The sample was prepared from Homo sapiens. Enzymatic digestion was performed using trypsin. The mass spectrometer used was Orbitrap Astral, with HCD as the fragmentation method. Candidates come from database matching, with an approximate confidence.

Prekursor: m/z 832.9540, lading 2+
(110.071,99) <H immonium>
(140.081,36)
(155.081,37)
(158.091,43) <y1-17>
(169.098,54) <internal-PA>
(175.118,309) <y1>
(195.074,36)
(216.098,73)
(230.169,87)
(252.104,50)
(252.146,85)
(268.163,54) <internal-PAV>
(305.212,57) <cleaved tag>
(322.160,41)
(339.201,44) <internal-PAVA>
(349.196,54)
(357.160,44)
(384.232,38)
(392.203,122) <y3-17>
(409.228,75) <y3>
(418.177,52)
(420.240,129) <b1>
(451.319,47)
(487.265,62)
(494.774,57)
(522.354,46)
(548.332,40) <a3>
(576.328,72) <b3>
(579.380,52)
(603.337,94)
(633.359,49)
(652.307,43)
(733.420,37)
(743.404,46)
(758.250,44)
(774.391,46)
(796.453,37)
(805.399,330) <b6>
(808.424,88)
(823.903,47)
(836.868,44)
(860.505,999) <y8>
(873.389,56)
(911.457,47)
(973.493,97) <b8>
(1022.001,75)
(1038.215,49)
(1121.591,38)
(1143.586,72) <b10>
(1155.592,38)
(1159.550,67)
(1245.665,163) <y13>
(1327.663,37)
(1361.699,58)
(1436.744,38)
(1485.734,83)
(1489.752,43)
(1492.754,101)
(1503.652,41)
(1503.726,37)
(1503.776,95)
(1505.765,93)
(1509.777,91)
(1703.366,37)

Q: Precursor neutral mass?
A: 1663.893 Da, which is the difference m/z − 1.00728 multiplied by 2.

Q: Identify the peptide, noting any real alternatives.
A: (tmtpro)-DGVGGDPAVALPHR 0.99

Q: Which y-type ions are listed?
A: y1, y3, y8 and y13.

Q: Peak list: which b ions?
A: b1, b3, b6, b8 and b10.

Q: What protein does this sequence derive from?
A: Protein ERGIC-53 (LMAN1, P49257), residues 31 to 44.